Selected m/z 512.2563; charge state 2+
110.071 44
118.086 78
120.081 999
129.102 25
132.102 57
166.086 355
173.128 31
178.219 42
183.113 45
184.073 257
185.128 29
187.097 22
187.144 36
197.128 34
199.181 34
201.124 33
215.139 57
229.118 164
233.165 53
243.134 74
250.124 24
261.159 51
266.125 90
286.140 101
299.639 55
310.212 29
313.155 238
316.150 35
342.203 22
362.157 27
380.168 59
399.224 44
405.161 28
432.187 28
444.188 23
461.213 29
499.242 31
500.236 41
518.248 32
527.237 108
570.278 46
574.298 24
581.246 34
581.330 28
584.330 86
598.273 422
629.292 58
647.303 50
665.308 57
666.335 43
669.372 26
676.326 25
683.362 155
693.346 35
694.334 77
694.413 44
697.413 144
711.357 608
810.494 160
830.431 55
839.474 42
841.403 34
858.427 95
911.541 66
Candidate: HQNFALFF
Certainty: 0.99
Molecular formula: C51H66N12O11
Cleavages seen: 6 of 7
Source protein: Dolichyl-diphosphooligosaccharide--protein glycosyltransferase subunit 2 (RPN2, P04844)
Residues: 411-418
Taxon: Homo sapiens
Observed mass: 1022.498 Da
Annotated peaks: 110.07 [immonium H], 120.08 [immonium F], 166.09 [y(1)], 185.13 [internal-AL], 233.17 [internal-LF-CO], 261.16 [internal-LF], 266.13 [b(2)], 299.64 [b(5)++], 313.16 [y(2)], 362.16 [b(3)-H2O], 380.17 [b(3)], 461.21 [internal-QNFA], 499.24 [a(4)], 527.24 [b(4)], 570.28 [a(5)], 581.25 [b(5)-NH3], 598.27 [b(5)], 683.36 [a(6)], 693.35 [b(6)-H2O], 694.33 [b(6)-NH3], 711.36 [b(6)], 830.43 [a(7)], 841.40 [b(7)-NH3], 858.43 [b(7)]

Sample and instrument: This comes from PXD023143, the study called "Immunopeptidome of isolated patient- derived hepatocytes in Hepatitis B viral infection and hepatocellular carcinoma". Source species: Homo sapiens. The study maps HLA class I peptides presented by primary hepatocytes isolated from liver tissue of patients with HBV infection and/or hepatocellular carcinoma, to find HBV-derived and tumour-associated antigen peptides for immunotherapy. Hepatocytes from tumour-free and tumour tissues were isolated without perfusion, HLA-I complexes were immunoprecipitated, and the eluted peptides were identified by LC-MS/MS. Note that the peptides were measured with no protease digestion. Mass spectrometer Orbitrap Fusion Lumos, fragmentation HCD.